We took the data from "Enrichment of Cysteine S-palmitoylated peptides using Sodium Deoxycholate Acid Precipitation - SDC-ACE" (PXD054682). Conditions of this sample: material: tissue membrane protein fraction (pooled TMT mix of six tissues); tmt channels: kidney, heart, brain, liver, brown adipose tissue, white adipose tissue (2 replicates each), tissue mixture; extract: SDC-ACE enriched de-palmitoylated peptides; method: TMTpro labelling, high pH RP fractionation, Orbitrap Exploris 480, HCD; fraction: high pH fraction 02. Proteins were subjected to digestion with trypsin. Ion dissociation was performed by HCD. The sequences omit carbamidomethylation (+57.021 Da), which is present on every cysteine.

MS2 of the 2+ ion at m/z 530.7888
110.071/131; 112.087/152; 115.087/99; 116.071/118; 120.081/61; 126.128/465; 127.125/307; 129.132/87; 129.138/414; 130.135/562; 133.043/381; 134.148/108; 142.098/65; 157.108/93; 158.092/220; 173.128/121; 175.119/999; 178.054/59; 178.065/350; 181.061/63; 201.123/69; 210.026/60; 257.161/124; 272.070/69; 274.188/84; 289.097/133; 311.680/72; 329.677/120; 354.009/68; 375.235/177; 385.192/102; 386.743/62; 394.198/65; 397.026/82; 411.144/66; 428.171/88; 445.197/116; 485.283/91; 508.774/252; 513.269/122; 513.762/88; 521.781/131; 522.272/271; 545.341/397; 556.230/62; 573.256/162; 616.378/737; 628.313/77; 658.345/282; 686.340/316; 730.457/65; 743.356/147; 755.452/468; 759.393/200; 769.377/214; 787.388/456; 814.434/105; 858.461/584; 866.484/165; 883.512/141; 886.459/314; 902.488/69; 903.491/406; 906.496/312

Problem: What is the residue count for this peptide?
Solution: 9 residues long.

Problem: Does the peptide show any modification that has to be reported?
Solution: No, nothing to report.

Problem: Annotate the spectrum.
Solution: 175.12: y1 +R, 274.19: y2 +V, 375.24: y3 +T, 545.34: y5 +GI, 616.38: y6 +A, 386.74: y7 2+ +R, 289.10: b2 +CQ, 445.20: b3 +R, 573.26: b5 +AG, 686.34: b6 +I, 787.39: b7 +T, 394.20: b7 2+, 886.46: b8 +V, 157.11: y1-H2O, 158.09: y1-NH3, 257.16: y2-NH3, 755.45: y7-NH3, 883.51: y8-NH3, 272.07: b2-NH3, 428.17: b3-NH3, 556.23: b5-NH3, 769.38: b7-H2O, 385.19: b7-H2O 2+, 133.04: a1, 658.35: a6, 759.39: a7, 858.46: a8, 521.78: prec-H2O 2+, 522.27: prec-NH3 2+, 173.13: internal TV-CO, 201.12: internal TV, 112.09: Imm-R-NH3

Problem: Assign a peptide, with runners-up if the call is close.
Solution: CQRAGITVR, 99%

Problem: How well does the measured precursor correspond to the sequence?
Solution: Error in ppm: +2.2 (calculated m/z 530.7876).

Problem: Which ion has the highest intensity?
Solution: m/z 175.119 is labelled y1, which refers to the last residue (R), charge 1+.

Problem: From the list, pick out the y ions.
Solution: y1, y2, y3, y5, y6 and y7.

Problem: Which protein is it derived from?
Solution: Plasma membrane calcium-transporting ATPase 2 (Atp2b2, Q9R0K7, Mus musculus), residues 675 to 683; it is shared, with other genes numbering 11.